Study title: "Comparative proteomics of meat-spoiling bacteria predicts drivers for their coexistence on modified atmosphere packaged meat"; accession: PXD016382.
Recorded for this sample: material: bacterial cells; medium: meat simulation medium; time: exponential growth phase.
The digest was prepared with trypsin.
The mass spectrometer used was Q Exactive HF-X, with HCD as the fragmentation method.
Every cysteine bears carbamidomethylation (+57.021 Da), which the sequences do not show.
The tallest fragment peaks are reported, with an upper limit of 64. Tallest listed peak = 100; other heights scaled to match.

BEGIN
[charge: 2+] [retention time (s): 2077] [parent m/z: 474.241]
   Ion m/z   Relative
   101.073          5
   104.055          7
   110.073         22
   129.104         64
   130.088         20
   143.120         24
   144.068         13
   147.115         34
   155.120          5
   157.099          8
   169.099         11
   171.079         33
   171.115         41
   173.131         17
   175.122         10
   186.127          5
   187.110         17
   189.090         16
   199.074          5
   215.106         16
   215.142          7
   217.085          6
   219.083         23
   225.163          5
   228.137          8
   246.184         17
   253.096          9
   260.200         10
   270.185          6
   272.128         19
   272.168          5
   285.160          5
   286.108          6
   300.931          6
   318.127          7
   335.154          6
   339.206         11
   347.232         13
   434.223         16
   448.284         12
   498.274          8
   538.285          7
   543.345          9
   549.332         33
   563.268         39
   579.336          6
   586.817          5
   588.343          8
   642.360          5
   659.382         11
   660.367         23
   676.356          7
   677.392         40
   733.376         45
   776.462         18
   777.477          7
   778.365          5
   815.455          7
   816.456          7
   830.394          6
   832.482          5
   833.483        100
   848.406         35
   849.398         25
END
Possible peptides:
1. VDGLEVCR, 0.99
Modified residues: only the fixed ones
Calculated mass: 946.4542 Da
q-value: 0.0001
Measured neutral mass: 946.467 Da
Peak identities:
733.376  y6+
563.268  y4+
848.406  y7+
272.128  b3+
187.110  a2+
215.106  b2+
434.223  y3+
175.122  y1+
318.127  y2-NH3+
676.356  y5+
335.154  y2+
830.394  y7-H2O+
Probable second peptide in the scan: IGVQTTSLK (2+, m/z 473.79): y1+ 147.115, b2+ 171.115, y2+ 260.200, b3+ 270.185, y3+ 347.232, y4+ 448.284, y5+ 549.332, y6+ 677.392, y7+ 776.462, y8+ 833.483